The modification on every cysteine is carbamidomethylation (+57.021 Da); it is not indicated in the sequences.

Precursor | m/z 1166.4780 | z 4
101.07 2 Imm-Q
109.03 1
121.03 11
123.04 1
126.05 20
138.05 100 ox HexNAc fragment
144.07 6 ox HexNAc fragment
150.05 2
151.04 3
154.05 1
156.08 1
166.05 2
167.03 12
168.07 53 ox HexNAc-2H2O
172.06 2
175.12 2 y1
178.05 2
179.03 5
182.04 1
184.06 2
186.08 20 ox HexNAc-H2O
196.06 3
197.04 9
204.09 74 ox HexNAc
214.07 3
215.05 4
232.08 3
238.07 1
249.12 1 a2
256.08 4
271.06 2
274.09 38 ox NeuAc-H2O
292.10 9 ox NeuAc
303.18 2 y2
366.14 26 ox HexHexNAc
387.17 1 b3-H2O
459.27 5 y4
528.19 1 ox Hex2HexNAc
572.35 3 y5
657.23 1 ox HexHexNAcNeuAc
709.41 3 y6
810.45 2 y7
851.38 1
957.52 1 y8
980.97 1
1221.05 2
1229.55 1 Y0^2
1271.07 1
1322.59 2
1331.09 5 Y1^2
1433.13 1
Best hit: EFQTTDDQCVYN[Glycan:HexNAc4Hex5NeuAc2]FTHLGVQR - 90%
Modifications: an N-glycan of composition HexNAc4Hex5NeuAc2 on N12
Molecular formula: C190H292N36O97S
Monoisotopic mass: 4661.8744 Da
Error: +1.8 ppm
Share of listed intensity explained: 77%

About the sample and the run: The sample derives from Rattus norvegicus. Proteolysis: trypsin.